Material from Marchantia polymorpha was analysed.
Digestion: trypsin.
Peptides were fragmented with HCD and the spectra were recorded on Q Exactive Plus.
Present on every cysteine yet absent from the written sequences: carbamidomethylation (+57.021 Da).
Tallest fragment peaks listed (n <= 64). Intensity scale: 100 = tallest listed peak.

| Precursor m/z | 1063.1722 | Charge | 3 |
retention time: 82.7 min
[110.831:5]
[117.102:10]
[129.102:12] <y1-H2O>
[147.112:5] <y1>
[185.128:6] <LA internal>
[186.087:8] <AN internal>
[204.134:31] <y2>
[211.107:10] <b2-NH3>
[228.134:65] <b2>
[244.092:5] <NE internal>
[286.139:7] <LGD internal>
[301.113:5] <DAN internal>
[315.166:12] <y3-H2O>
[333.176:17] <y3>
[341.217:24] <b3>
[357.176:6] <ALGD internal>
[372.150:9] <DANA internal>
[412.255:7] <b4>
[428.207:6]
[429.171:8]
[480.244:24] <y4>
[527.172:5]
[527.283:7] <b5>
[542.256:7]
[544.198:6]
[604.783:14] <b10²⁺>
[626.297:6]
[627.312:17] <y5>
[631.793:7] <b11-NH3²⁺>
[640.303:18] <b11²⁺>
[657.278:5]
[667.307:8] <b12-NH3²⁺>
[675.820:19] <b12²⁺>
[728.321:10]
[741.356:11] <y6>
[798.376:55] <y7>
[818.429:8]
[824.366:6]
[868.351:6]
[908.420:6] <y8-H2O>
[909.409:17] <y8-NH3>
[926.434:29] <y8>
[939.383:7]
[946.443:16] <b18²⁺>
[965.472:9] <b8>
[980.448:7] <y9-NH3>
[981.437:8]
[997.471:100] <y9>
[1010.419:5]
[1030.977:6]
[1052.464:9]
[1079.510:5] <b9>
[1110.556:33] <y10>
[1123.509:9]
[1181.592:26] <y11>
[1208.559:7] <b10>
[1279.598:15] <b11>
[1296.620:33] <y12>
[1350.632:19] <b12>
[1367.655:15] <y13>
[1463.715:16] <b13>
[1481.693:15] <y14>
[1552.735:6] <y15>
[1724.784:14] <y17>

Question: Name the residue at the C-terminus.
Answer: That is lysine (K).

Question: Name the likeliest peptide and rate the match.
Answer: VQLADKYM[Oxidation]NEAALGDANADAIAQGNFFEGK
Confidence in the match: 0.99

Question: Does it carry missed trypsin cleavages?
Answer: Yes, 1; the enzyme did not cut after K6.

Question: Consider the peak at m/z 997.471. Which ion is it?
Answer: Ion: y9. m/z: 997.471. Corresponds to the last 9 residues (AQGNFFEGK), charge 1+.

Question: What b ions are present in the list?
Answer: b2, b3, b4, b5, b8, b9, b10, b11, b12, b13 and b18.